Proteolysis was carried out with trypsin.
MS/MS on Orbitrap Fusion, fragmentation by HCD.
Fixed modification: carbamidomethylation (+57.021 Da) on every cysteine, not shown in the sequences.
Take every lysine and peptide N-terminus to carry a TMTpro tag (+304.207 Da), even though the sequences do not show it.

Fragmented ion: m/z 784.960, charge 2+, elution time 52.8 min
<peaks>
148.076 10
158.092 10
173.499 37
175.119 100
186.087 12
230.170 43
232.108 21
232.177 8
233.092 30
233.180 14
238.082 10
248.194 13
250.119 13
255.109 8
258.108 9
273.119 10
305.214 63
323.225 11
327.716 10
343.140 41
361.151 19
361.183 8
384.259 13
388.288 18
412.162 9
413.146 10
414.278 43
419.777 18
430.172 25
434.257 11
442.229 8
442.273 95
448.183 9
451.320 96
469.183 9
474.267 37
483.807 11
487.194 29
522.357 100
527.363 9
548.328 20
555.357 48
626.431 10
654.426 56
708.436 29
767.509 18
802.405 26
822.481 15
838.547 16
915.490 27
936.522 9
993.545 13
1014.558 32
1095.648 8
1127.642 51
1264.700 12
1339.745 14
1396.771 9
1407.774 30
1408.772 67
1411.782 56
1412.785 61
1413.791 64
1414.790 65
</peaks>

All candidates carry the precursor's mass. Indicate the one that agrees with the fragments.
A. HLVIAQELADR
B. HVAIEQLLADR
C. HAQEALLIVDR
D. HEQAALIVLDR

Chosen: A (HLVIAQELADR).

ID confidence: 0.99
What each peak is: 158.09: y1-NH3+, 175.12: y1+, 273.12: y2-NH3+, 305.21: tag ion, 361.18: y3+, 414.28: a1+, 419.78: b5++, 442.23: internal IAQE, 442.27: b1+, 474.27: y4+, 483.81: b6++, 527.36: a2+, 548.33: b7++, 555.36: b2+, 626.43: a3+, 654.43: b3+, 767.51: b4+, 802.41: y7+, 838.55: b5+, 915.49: y8+, 1014.56: y9+, 1095.65: b7+, 1127.64: y10+